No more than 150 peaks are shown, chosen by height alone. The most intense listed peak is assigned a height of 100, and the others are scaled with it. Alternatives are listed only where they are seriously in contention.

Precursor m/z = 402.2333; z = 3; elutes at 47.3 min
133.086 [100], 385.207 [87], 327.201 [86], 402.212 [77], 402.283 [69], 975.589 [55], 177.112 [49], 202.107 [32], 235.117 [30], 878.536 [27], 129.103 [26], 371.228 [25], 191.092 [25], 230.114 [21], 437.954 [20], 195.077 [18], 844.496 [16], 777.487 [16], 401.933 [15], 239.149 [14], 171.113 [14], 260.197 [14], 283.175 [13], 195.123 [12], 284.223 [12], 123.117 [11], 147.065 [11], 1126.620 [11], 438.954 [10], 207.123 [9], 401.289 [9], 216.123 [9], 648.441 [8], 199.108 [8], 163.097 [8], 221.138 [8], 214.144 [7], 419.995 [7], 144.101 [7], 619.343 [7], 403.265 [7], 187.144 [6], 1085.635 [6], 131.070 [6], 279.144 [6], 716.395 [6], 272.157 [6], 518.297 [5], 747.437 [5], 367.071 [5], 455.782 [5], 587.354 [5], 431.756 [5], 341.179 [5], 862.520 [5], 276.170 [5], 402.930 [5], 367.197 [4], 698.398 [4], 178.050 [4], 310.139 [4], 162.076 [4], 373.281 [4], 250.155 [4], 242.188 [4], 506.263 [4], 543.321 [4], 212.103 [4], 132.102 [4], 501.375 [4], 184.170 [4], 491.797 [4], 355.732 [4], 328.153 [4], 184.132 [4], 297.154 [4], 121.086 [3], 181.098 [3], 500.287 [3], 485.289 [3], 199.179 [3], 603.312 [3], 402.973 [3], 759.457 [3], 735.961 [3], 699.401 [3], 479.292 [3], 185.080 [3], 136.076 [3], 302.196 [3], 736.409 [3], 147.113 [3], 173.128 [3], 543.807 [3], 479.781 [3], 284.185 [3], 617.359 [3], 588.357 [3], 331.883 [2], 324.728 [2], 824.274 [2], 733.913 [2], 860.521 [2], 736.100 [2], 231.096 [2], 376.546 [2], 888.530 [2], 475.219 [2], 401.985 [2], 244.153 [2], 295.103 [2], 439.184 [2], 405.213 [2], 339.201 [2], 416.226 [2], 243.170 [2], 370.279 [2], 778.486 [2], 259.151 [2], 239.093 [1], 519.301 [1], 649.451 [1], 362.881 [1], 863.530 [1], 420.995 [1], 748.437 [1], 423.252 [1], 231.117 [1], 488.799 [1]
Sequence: TQPTEFKIKL
Probability correct: 0.99
PTMs: none; Molecular formula: C56H93N13O16; Error: -6.8 ppm; Share of listed intensity explained: 15%; Taxon: Homo sapiens; Neutral mass: 1203.678 Da; Residues the ladder does not order: T1-Q2
Annotated peaks: y1 (132.102) | y3^2 (187.144) | b2-H2O (212.103) | b2 (230.114) | b2 M+1 (231.117) | y2-H2O (242.188) | y2-NH3 (243.170) | y2 (260.197) | b3-NH3 (310.139) | y5^2 (324.728) | y3 (373.281) | y8-H2O^2 (479.292) | y8-NH3^2 (479.781) | y4 (501.375) | y9-H2O^2 (543.321) | y5 (648.441) | y6 (777.487) | y6 M+1 (778.486) | y7-H2O (860.521) | y7 (878.536) | y8 (975.589) | y9-H2O (1085.635)

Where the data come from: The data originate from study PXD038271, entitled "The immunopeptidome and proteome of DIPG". This one is from Homo sapiens. Experimental condition: strain: SU-DIPG35; material: cultured cells; health: diffuse intrinsic pontine glioma; medium: tumor stem medium; extract: HLA-A2 peptide pull-down (BB7.2); method: Q Exactive Plus, nanoLC-MS/MS DDA. Which protease was used? None; the peptides were measured undigested.